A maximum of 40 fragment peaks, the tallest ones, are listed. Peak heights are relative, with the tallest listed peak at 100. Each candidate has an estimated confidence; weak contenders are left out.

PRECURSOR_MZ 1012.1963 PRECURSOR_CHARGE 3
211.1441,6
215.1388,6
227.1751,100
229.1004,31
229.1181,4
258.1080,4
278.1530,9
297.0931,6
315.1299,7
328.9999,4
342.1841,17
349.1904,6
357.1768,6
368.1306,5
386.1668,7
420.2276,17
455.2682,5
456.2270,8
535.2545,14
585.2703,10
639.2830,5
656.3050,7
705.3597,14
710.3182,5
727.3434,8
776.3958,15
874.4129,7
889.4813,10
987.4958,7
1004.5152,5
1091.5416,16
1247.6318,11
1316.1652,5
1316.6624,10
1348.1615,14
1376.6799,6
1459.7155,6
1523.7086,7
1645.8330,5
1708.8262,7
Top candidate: ILIPMINEAAFIK(+57.02)M(+15.99)EGVSDIAGIDAAMK
How sure: likely, 80%
Alternative assignments: something else (long shot, 20%)
Fragment ions: internal IP at 211.1441, b2 at 227.1751, internal PM at 229.1004, internal DI at 229.1181, internal DAA at 258.1080, y2 at 278.1530, internal NEA at 315.1299, internal IPM at 342.1841, y3 at 349.1904, internal INE at 357.1768, internal NEAA at 386.1668, y4 at 420.2276, internal LIPM at 455.2682, internal PMIN at 456.2270, y5 at 535.2545, internal PMINE at 585.2703, internal PMINEA at 656.3050, y7 at 705.3597, y8 at 776.3958, y9 at 889.4813, y10 at 1004.5152, y11 at 1091.5416, y13 at 1247.6318, y25-CH4SO²⁺ at 1316.1652, y25-CH4SO²⁺ isotope at 1316.6624, y25²⁺ at 1348.1615, y14 at 1376.6799, y15-CH4SO at 1459.7155, y15 at 1523.7086, y16 at 1708.8262

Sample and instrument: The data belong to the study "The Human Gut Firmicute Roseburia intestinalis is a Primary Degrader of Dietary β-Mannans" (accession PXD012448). In terms of species, the sample is from Roseburia intestinalis L1-82. Sample conditions: strain: L1-82; genome: PRJNA30005; medium: YCFA with 0.5% glucose; time: mid-exponential phase. Peptides were produced with trypsin as the protease. The measurements used Q Exactive as the mass spectrometer and HCD for fragmentation.